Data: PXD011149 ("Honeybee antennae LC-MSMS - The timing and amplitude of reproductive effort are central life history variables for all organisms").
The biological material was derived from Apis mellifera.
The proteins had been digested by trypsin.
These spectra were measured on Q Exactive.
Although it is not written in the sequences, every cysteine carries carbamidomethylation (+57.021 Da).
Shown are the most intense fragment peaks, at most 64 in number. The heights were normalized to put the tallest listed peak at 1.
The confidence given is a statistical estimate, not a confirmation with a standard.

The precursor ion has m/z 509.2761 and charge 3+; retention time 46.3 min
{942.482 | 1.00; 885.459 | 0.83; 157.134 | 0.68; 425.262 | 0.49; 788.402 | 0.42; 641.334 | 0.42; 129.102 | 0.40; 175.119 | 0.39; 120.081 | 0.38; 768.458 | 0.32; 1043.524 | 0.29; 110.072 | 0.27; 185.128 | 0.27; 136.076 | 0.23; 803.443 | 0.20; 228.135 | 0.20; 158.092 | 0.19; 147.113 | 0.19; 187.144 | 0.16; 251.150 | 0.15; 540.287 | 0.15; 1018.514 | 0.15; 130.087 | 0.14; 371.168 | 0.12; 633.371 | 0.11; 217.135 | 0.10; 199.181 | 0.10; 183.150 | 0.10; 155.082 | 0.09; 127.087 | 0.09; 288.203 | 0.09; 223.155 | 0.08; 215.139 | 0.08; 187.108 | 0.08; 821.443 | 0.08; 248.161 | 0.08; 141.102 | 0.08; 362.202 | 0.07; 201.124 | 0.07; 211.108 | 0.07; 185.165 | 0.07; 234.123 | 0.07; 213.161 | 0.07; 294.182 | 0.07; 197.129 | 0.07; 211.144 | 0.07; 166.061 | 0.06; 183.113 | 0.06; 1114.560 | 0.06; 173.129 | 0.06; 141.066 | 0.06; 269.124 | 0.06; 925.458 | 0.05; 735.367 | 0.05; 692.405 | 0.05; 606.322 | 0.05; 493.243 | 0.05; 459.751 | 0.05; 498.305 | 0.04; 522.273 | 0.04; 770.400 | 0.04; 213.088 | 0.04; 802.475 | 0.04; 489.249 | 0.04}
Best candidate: AIINATGPFTDHIR (confidence 0.99)
Mods: none; Molecular formula: C68H108N20O20; Monoisotopic mass: 1524.8049 Da; Mass error: +1.0 ppm; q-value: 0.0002; From protein: Glycerol-3-phosphate dehydrogenase (LOC551904, A0A7M7MM53); Location: 274-287; Protein's organism: Apis mellifera; Measured neutral mass: 1524.806 Da; Order not fixed by the main ion series: A1-I2, I3-N4
Interpreted peaks:
ion	m/z
Imm-H	110.072
Imm-F	120.081
GP-28 internal	127.087
GP internal	155.082
a2	157.134
y1-17	158.092
y1	175.119
b2	185.128
HI-28 internal	223.155
IN internal	228.135
HI internal	251.150
y2	288.203
y3	425.262
y9^2+	522.273
y4	540.287
y5	641.334
y6-18	770.400
y6	788.402
y7	885.459
y8-17	925.458
y8	942.482
y9	1043.524
y10	1114.560